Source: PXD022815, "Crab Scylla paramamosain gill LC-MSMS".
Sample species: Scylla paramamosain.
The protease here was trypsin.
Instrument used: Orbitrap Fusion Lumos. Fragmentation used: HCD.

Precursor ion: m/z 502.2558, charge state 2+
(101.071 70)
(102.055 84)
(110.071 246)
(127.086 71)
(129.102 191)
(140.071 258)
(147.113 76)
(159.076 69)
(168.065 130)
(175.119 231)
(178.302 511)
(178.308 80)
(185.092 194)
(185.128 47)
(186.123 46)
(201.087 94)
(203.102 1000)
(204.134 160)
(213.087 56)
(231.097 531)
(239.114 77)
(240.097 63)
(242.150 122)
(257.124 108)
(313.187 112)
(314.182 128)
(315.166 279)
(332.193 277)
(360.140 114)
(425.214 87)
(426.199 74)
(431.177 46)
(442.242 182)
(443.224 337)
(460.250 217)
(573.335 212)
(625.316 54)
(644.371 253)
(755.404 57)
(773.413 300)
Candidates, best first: {"TEEAIQQGK": "very high"}
PTMs: none | Chemical formula: C41H70N12O17 | Bond coverage: 7 of 8 | Protein's organism: Scylla paramamosain | Neutral mass: 1002.497 Da
Fragment annotation:
(101.071 70) imm(Q)
(102.055 84) imm(E)
(110.071 246) none
(127.086 71) none
(129.102 191) y1-H2O+
(140.071 258) none
(147.113 76) y1+
(159.076 69) none
(168.065 130) none
(175.119 231) none
(178.302 511) none
(178.308 80) none
(185.092 194) none
(185.128 47) internal AI
(186.123 46) y2-H2O+
(201.087 94) internal EA
(203.102 1000) a2+
(204.134 160) y2+
(213.087 56) b2-H2O+
(231.097 531) b2+
(239.114 77) none
(240.097 63) none
(242.150 122) internal IQ
(257.124 108) internal QQ
(313.187 112) internal AIQ
(314.182 128) y3-H2O+
(315.166 279) y3-NH3+
(332.193 277) y3+
(360.140 114) b3+
(425.214 87) none
(426.199 74) none
(431.177 46) b4+
(442.242 182) y4-H2O+
(443.224 337) y4-NH3+
(460.250 217) y4+
(573.335 212) y5+
(625.316 54) none
(644.371 253) y6+
(755.404 57) y7-H2O+
(773.413 300) y7+